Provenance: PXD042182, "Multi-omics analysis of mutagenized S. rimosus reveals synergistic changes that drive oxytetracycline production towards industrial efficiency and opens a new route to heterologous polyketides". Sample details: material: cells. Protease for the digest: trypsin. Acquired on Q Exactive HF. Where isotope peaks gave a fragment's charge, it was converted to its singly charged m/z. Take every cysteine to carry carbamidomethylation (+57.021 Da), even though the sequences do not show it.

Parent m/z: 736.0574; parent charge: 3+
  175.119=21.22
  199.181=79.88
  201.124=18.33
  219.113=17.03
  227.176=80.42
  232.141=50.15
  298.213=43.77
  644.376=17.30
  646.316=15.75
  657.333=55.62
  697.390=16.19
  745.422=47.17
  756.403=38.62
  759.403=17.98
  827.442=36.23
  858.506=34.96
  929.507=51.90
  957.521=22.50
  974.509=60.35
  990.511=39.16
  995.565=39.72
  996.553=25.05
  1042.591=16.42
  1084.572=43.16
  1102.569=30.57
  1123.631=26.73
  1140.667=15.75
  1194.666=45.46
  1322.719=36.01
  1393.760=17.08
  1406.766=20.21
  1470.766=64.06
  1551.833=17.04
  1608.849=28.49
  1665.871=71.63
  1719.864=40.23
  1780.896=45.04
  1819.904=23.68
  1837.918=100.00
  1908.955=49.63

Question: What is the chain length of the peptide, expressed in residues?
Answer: 23 amino acid residues.

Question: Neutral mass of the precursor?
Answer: Take the m/z, subtract 1.00728, multiply what remains by 3, and you get 2205.150 Da.

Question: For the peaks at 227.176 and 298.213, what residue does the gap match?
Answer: Difference 71.037, in line with alanine (A) (residue mass 71.037).

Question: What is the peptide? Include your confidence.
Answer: LLAAGN[Deamidated]GGSAAQAQHLTAELVGR
Assignment confidence: probable
Lower-ranked matches: nothing close

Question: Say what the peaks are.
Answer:
175.119: y1
199.181: a2
227.176: b2
232.141: y2
298.213: b3
644.376: y6
697.390: y13++
745.422: y7
858.506: y8
995.565: y9
1123.631: y10
1194.666: y11
1322.719: y12
1393.760: y13
1551.833: y15
1608.849: y16
1665.871: y17
1780.896: y18
1819.904: y19-H2O
1837.918: y19
1908.955: y20

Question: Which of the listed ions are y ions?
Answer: y1, y2, y6, y7, y8, y9, y10, y11, y12, y13, y15, y16, y17, y18, y19 and y20.

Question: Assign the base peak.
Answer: m/z 1837.918 corresponds to y19, i.e. the last 19 residues (GNGGSAAQAQHLTAELVGR), charge 1+.

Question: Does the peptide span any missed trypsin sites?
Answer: Missed sites: 0.